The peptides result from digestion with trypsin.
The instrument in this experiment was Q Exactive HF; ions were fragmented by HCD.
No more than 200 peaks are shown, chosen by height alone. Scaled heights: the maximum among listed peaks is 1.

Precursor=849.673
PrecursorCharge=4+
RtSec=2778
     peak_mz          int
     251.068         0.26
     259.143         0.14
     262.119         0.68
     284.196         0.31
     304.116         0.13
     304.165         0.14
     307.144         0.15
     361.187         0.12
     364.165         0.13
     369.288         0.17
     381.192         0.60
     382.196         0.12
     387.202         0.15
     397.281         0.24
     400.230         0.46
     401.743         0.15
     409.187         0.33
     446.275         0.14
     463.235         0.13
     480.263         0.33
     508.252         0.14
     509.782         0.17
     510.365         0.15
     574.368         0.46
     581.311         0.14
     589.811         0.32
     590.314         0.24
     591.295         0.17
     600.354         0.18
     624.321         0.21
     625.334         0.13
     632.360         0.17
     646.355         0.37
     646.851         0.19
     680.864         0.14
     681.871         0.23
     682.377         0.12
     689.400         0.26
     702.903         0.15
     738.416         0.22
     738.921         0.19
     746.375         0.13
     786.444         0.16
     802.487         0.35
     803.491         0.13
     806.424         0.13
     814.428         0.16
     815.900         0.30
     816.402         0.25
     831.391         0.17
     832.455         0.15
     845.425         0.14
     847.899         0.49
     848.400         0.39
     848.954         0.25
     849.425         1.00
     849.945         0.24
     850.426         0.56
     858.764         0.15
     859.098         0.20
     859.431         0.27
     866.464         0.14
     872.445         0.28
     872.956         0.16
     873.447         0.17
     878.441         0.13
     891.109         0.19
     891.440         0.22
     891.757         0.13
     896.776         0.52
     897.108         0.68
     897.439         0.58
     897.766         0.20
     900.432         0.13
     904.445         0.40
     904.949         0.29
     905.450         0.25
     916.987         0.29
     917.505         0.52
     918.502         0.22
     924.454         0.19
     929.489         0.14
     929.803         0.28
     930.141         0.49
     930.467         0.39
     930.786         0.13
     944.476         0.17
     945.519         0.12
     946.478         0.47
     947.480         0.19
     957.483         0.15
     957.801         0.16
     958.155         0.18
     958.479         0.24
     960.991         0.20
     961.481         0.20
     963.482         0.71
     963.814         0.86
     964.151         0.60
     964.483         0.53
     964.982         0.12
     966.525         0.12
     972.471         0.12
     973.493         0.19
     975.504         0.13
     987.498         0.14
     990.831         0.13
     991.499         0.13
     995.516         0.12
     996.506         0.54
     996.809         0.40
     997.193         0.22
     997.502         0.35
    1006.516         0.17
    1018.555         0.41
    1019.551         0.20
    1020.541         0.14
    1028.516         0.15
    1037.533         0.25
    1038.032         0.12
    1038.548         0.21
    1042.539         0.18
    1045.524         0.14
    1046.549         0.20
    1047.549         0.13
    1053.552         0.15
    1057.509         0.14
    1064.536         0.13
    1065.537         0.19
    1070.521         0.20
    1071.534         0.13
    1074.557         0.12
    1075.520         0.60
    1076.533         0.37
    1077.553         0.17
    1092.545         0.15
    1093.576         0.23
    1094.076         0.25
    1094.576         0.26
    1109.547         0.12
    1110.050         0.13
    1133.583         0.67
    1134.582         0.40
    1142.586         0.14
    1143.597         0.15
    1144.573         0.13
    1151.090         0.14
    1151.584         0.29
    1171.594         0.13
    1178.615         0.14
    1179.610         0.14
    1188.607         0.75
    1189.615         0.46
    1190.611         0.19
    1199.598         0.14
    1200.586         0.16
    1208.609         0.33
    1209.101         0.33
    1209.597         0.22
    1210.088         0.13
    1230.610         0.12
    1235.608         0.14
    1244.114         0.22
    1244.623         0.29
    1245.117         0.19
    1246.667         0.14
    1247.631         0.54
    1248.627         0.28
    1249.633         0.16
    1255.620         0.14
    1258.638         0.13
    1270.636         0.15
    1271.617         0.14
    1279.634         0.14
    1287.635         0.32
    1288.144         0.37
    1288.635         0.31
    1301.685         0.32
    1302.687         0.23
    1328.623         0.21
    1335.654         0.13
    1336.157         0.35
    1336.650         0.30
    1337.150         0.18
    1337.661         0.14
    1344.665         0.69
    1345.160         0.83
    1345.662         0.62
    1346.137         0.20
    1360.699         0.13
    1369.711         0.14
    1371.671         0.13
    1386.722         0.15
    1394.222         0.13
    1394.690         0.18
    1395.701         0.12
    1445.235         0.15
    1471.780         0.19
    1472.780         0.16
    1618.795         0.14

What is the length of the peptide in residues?
Its length is 31 residues.

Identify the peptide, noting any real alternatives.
{"GFGFVTVNSADDIQRAVEELNDTDLDGRTIK": "99%"}

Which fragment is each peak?
b3: 262.119
int GFV: 304.165
a4: 381.192
a4 isotope: 382.196
y7²⁺: 401.743
b4: 409.187
a5: 480.263
b5: 508.252
y9²⁺: 509.782
y5: 574.368
b6-H2O: 591.295
y11²⁺: 624.321
y12²⁺: 680.864
y6: 689.400
y7: 802.487
y7 isotope: 803.491
b16-NH3²⁺: 831.391
precursor-NH3⁴⁺: 845.425
y23³⁺: 858.764
y23³⁺ isotope: 859.098
y23³⁺ 2nd isotope: 859.431
y24³⁺: 896.776
y24³⁺ isotope: 897.108
y24³⁺ 2nd isotope: 897.439
y24³⁺ 3rd isotope: 897.766
y8: 917.505
y8 isotope: 918.502
y25³⁺: 929.803
y25³⁺ isotope: 930.141
y26³⁺: 963.482
y26³⁺ isotope: 963.814
y26³⁺ 2nd isotope: 964.151
y26³⁺ 3rd isotope: 964.483
y27³⁺: 996.506
y9: 1018.555
y9 isotope: 1019.551
y18-NH3²⁺: 1028.516
y28³⁺: 1045.524
y29³⁺: 1064.536
y19²⁺: 1093.576
y19²⁺ isotope: 1094.076
y19²⁺ 2nd isotope: 1094.576
y10: 1133.583
y10 isotope: 1134.582
y20-NH3²⁺: 1142.586
y20²⁺: 1151.090
y20²⁺ isotope: 1151.584
y21-H2O²⁺: 1199.598
y21²⁺: 1208.609
y21²⁺ isotope: 1209.101
y21²⁺ 2nd isotope: 1209.597
y21²⁺ 3rd isotope: 1210.088
y11-NH3: 1230.610
y22-NH3²⁺: 1235.608
y22²⁺: 1244.114
y22²⁺ isotope: 1244.623
y22²⁺ 2nd isotope: 1245.117
y11: 1247.631
y11 isotope: 1248.627
y11 2nd isotope: 1249.633
y23²⁺: 1287.635
y23²⁺ isotope: 1288.144
y23²⁺ 2nd isotope: 1288.635
y24-H2O²⁺: 1335.654
y24-NH3²⁺: 1336.157
y24-NH3²⁺ isotope: 1336.650
y24-NH3²⁺ 2nd isotope: 1337.150
y24-NH3²⁺ 3rd isotope: 1337.661
y24²⁺: 1344.665
y24²⁺ isotope: 1345.160
y24²⁺ 2nd isotope: 1345.662
y12: 1360.699
y14: 1618.795

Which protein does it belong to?
RRM domain-containing protein (PMEA_00007368, A0AAU9WMA7, Pocillopora meandrina), residues 47 to 77.